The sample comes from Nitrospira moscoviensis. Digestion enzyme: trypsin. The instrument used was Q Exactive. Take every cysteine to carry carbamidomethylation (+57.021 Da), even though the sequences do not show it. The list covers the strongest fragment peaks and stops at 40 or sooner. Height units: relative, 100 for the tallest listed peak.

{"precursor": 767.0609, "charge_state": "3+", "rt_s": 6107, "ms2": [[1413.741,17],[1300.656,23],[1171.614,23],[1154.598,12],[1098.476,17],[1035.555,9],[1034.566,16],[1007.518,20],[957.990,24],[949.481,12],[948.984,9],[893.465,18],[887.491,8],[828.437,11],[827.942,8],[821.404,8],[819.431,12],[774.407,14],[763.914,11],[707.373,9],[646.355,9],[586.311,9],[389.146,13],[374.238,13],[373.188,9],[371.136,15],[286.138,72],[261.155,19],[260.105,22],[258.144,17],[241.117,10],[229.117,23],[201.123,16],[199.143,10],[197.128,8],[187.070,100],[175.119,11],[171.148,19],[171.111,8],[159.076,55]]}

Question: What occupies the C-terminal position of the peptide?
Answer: Lysine (K)

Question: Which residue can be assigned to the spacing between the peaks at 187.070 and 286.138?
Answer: gap=99.068; residue=valine (V); residue mass=99.068

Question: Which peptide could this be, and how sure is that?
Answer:
1. DAVVEMQLLEHFIREDLNK 0.99

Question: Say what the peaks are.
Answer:
187.070 b2
286.138 b3
159.076 a2
957.990 y15²⁺
1171.614 y9
1300.656 y10
229.117 internal VE
260.105 internal MQ
1007.518 y16²⁺
171.148 internal VV-CO
261.155 y2
893.465 y14²⁺
1413.741 y11
258.144 a3
1034.566 y8
201.123 internal VE-CO
371.136 internal EMQ-H2O
774.407 y6
389.146 internal EMQ
374.238 y3
949.481 y15-NH3²⁺
1154.598 y9-NH3
819.431 y13-NH3²⁺
763.914 y12²⁺
828.437 y13²⁺ isotope
199.143 internal VV
586.311 y9²⁺
373.188 internal MQL
707.373 y11²⁺
948.984 y15-H2O²⁺
887.491 y7
171.111 internal AV
827.942 y13²⁺

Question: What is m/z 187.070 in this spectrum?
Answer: Identity of m/z 187.070: b2 - the first 2 residues (DA), charge 1+.